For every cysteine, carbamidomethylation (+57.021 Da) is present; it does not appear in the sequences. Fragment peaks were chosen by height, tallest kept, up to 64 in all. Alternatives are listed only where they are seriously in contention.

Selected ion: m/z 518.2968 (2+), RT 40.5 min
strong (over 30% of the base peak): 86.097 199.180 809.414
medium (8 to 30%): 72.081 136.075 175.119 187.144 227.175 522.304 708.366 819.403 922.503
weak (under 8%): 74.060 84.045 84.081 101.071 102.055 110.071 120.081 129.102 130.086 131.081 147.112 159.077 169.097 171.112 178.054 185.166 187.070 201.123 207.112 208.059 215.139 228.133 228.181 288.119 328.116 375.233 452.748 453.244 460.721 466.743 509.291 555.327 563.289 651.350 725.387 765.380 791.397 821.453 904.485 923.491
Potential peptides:
- LLTGEFTVR	99%
Mods: none
Matched intensity: 83%
Source protein: Cytochrome P450 (RAM_03150, A0A9R0NR61)
Species: Amycolatopsis mediterranei
Neutral mass: 1034.579 Da
Residues whose order the peaks leave open: T7-V8
Marked peaks: y1 175.12, y3 375.23, y4 522.30, y5 651.35, y6 708.37, y7 809.41, y8 922.50, b2 227.18, y7-H2O 791.40, y8-H2O 904.49, y8-H2O(2+) 452.75, y8-NH3(2+) 453.24, a2 199.18, p-H2O(2+) 509.29, internal-TG-CO 131.08, internal-TG 159.08, internal-GE 187.07, internal-LT-CO 187.14, internal-TV 201.12, internal-LT 215.14, internal-TGE 288.12, immonium V 72.08, immonium T 74.06, immonium E-H2O 84.05, immonium L/I 86.10, immonium E 102.06, immonium F 120.08

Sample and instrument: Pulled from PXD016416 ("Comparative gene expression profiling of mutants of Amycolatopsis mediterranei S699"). Derived from Amycolatopsis mediterranei S699. Cells lysed in SDS/DTT buffer with heat-freeze cycles and bead beating, acetone/TCA precipitation, trypsin digestion (in-solution or in-gel), nanoLC C18 reversed-phase with data-dependent MS/MS on an Orbitrap. Conditions of this sample: material: cells. The protein sample was treated with trypsin for digestion. Tandem mass spectra were obtained on Q Exactive.